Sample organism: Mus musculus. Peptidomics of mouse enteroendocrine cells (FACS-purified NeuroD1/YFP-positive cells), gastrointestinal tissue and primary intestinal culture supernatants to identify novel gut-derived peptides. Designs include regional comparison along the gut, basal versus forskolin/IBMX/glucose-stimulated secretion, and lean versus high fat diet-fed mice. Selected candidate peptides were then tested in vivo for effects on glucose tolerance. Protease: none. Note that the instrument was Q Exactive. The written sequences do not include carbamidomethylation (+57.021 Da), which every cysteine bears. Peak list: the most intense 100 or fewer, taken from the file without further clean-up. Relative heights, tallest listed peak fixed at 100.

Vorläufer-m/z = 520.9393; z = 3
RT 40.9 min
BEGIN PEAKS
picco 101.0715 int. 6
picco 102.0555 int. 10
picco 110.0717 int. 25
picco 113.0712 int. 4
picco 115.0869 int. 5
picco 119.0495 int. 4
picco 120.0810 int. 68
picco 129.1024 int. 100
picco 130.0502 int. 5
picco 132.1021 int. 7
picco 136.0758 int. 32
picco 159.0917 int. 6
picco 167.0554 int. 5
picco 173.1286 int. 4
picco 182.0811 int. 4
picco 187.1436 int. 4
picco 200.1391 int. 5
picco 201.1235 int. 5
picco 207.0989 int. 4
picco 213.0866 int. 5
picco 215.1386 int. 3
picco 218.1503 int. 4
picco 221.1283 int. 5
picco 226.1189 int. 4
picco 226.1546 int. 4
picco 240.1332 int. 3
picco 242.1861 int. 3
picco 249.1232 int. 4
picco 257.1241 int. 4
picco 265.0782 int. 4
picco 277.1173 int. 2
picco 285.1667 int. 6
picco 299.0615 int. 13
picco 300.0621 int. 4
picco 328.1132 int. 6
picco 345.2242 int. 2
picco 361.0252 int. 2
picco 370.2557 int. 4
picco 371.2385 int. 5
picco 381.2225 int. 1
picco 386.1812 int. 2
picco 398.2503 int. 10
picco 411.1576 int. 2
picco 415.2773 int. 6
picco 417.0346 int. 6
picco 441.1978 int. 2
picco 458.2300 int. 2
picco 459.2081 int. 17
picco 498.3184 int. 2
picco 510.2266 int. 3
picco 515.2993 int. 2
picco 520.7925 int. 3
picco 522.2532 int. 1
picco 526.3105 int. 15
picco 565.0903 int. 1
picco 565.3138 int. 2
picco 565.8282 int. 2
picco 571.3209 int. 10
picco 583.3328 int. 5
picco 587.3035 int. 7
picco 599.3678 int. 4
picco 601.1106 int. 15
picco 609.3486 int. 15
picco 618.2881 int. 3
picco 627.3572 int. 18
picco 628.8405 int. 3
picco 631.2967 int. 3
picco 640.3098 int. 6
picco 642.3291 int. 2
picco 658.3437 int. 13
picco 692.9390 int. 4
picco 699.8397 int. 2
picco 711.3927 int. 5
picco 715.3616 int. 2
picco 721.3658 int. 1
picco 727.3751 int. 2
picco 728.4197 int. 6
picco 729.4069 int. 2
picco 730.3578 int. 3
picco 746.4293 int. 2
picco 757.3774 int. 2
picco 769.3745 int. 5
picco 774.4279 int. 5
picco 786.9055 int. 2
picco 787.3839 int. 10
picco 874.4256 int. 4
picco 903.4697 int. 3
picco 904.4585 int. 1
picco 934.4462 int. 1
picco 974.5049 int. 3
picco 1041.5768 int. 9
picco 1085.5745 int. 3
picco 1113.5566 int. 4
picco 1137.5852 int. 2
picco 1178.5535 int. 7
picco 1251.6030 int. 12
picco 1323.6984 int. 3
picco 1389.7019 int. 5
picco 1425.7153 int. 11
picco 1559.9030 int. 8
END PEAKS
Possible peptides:
  RQIQTFEAKPDDL 0.99
Precursor mass error: +1.1 ppm
Matched intensity: 34%
Bonds covered: 9 of 12
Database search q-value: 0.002
From protein: Sulfotransferase 1C2 (Sult1c2, Q9D939)
Position in protein: 30-42
Explained peaks: Q immonium (101.0715), E immonium (102.0555), F immonium (120.0810), y1 (132.1021), b2 (285.1667), int. PDD (328.1132), a3 (370.2557), b3-NH3 (381.2225), b3 (398.2503), y4-H2O (441.1978), y4 (459.2081), a4 (498.3184), b4 (526.3105), y5 (587.3035), b5-H2O (609.3486), b5 (627.3572), y6 (658.3437), b12++ (715.3616), a6 (746.4293), y7-H2O (769.3745), b6 (774.4279), y7 (787.3839), b7 (903.4697), y8 (934.4462), b8 (974.5049), b9-NH3 (1085.5745)